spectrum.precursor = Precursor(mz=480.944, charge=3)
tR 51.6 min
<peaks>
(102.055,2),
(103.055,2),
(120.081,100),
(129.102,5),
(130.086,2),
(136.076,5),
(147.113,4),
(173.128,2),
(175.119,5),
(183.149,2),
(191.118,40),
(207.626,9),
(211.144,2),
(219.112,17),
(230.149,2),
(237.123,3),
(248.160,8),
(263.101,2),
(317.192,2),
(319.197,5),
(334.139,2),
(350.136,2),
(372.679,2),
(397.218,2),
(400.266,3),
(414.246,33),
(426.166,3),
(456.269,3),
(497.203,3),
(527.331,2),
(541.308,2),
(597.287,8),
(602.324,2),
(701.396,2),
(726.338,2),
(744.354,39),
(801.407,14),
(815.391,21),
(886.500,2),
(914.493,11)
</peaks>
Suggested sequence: SSIRVEEIIPAAR [probable]
Molecular formula: C62H109N19O20
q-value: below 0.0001
Taxon: Homo sapiens
Precursor neutral mass: 1439.810 Da
Order not shown by the fragments: S1-E7
Peaks accounted for: 102.06 is immonium E, 175.12 is y1, 207.63 is y4++, 317.19 is y3, 397.22 is y4-NH3, 414.25 is y4, 527.33 is y5, 801.41 is b7, 886.50 is a8, 914.49 is b8
Another precursor seems to contribute: FAFDYATK [z=2] - 147.11 is y1, 219.11 is b2, 248.16 is y2, 319.20 is y3, 597.29 is y5, 744.35 is y6, 815.39 is y7

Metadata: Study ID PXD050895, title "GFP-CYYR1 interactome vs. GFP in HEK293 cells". The analysed material came from Homo sapiens. Recorded for this sample: strain: HEK293; material: cell lysate; extract: GFP-Trap affinity pull-down. For digestion, trypsin was used. Acquisition: HCD on Q Exactive HF-X.